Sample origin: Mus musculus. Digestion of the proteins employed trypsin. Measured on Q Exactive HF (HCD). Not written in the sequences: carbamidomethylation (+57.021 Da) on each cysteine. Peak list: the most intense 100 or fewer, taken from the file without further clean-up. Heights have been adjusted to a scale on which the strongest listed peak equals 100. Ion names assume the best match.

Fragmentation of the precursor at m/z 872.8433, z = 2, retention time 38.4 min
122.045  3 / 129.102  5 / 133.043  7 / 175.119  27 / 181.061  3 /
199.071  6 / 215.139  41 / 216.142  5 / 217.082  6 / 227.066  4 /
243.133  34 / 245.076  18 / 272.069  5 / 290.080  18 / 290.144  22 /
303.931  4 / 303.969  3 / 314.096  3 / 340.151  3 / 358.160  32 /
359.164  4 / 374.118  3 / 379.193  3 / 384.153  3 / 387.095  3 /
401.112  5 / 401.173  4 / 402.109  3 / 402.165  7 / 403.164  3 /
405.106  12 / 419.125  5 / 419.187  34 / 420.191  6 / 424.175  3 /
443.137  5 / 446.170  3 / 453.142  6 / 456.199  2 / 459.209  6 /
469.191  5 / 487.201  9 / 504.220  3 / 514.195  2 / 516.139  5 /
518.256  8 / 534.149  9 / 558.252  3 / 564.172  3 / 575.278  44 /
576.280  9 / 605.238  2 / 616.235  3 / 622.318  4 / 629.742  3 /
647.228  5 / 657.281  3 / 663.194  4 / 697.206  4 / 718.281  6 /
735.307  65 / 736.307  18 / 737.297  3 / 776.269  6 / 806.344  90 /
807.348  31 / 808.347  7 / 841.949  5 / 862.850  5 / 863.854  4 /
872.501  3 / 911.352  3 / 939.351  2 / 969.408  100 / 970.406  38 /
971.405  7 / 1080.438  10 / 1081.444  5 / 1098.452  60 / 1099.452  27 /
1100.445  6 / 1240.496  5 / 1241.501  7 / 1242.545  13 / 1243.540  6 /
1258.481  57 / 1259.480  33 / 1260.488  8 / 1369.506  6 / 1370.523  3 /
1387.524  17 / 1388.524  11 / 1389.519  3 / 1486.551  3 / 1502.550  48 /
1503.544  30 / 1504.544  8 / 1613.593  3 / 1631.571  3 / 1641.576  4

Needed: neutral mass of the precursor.
It is 1743.672 Da, since (m/z − 1.00728) × 2 gives that value.

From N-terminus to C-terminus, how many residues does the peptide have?
The peptide has 14 residues.

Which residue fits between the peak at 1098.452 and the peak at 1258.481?
It works out to 160.029, which fits cysteine (C) with carbamidomethylation (residue mass 160.031).

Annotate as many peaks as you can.
y1 175.119
y2 290.144
y3 419.187
y4 518.256
y5 575.278
y6 735.307
y7 806.344
y8 969.408
y9 1098.452
y10 1258.481
y10++ 629.742
y11 1387.524
y12 1502.550
b2 243.133
b3 358.160
b4 487.201
b5 647.228
b6 776.269
y3-H2O 401.173
y3-NH3 402.165
y5-NH3 558.252
y6-NH3 718.281
y9-H2O 1080.438
y11-H2O 1369.506
y13-H2O 1613.593
b3-H2O 340.151
b4-H2O 469.191
a2 215.139
a4 459.209
int(ED-CO) 217.082
int(ED-H2O) 227.066
int(ED) 245.076
int(EC-H2O) 272.069
int(EC) 290.080
int(EDE) 374.118
int(DEC-H2O) 387.095
int(ECE-H2O) 401.112
int(DEC) 405.106
int(ECE) 419.125
int(CGVE) 446.170
int(CEY) 453.142
int(EDEC) 534.149
immonium C(cam) 133.043
a2 iso1 216.142
b3 iso1 359.164
y3-NH3 iso1 403.164
y3 iso1 420.191
y5 iso1 576.280
y6 iso1 736.307
y7 iso1 807.348
y7 iso2 808.347
y8 iso1 970.406
y8 iso2 971.405
y9-H2O iso1 1081.444
y9 iso1 1099.452
y10 iso1 1259.480
y10 iso2 1260.488
y11 iso1 1388.524
y11 iso2 1389.519
y12 iso1 1503.544
y12 iso2 1504.544

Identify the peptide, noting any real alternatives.
#1 LEDECEYACGVEDR | 99%

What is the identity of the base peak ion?
It is y8 at m/z 969.408: the last 8 residues (YACGVEDR), charge 1+.

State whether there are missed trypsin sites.
None present.

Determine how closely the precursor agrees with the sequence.
With a calculated m/z of 872.8431, the error comes to +0.2 ppm.